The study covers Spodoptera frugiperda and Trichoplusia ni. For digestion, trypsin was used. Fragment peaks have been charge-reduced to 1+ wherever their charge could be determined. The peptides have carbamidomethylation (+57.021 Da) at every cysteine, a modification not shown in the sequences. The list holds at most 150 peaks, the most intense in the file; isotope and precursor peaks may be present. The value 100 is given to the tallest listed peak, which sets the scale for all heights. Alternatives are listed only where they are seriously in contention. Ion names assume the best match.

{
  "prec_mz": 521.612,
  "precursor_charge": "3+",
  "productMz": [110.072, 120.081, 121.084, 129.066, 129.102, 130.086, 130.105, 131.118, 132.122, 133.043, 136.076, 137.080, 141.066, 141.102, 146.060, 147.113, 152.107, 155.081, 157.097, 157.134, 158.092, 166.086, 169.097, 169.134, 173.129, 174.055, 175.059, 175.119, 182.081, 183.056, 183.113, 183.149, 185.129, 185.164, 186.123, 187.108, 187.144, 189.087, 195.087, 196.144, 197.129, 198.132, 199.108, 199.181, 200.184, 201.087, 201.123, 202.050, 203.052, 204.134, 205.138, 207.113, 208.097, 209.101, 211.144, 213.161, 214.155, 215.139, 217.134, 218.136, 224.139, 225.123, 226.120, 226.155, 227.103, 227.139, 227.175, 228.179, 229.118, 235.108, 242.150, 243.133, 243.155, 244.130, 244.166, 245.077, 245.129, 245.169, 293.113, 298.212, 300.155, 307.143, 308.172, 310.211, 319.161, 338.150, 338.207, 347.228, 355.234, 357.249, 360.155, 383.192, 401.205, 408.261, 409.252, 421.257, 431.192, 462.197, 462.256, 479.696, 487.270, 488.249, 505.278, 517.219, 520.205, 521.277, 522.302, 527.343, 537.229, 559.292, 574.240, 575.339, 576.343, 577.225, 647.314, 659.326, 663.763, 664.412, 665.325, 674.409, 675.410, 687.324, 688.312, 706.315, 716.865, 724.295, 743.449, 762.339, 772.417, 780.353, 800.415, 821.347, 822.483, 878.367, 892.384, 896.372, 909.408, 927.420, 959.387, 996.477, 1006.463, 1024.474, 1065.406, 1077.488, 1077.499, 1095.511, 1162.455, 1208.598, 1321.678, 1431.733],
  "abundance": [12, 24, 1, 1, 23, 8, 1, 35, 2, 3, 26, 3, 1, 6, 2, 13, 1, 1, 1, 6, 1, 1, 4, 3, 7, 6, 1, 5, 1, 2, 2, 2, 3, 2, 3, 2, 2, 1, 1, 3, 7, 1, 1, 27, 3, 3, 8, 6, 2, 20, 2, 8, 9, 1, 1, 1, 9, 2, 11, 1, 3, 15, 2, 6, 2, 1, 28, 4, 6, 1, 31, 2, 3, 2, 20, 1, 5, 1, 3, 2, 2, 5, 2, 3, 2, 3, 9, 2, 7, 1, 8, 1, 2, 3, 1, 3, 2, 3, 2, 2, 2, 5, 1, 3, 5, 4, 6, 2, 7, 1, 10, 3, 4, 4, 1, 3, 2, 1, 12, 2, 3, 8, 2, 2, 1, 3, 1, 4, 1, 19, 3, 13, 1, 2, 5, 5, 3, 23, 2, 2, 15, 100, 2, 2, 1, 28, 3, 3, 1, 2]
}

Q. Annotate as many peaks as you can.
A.
120.08 Imm-F
121.08 Imm-F M+1
129.10 y1-H2O
130.09 y1-NH3
130.11 y1-H2O M+1
141.10 internal-AP-CO
147.11 y1
157.13 internal-LA-CO
169.10 internal-AP
185.13 internal-LA
186.12 y2-H2O
187.11 y2-NH3
199.18 internal-LL-CO
200.18 internal-LL-CO M+1
204.13 y2
205.14 y2 M+1
214.16 a2
217.13 internal-PF-CO
218.14 internal-PF-CO M+1
224.14 b2-H2O
225.12 b2-NH3
227.18 internal-LL
228.18 internal-LL M+1
242.15 b2
243.16 b2 M+1
244.13 internal-DK
245.13 internal-PF
298.21 internal-LLA
319.16 y3
338.21 b3-NH3
355.23 b3
360.16 internal-PFD
431.19 internal-APFD
462.20 internal-DKW[Dioxidation]
488.25 internal-PFDK
537.23 y4
577.23 internal-DKW[Dioxidation]D
647.31 y5-H2O
665.33 y5
706.32 internal-PFDKW[Dioxidation]
716.87 y12-NH3++
762.34 y6-H2O
780.35 y6
821.35 internal-PFDKW[Dioxidation]D
909.41 y7-H2O
927.42 y7
1006.46 y8-H2O
1024.47 y8
1077.50 y9-H2O
1095.51 y9
1208.60 y10
1321.68 y11
1431.73 y12-H2O

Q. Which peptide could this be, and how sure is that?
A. LQLLAPFDKW[Dioxidation]DGK (0.90)